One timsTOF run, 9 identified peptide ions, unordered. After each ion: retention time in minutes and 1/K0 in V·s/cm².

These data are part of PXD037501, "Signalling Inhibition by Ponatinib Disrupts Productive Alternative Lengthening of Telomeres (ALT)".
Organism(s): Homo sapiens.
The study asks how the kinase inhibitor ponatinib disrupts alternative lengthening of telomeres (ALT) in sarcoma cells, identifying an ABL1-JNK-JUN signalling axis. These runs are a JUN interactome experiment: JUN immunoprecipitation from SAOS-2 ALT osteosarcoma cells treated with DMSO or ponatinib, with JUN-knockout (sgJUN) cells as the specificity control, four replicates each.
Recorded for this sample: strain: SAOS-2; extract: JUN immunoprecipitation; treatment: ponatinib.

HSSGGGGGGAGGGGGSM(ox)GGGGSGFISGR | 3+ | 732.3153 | 14.4 min | 0.831
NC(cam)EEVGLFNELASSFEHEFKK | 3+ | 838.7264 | 81.4 min | 0.937
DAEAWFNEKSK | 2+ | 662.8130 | 29.1 min | 0.930
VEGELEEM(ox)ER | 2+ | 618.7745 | 16.4 min | 0.863
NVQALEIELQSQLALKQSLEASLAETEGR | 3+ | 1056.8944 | 82.5 min | 1.069
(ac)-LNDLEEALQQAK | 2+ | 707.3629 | 65.8 min | 0.916
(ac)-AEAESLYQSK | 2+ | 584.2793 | 24.3 min | 0.829
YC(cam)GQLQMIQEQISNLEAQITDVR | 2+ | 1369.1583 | 89.2 min | 1.310
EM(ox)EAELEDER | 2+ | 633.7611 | 17.0 min | 0.865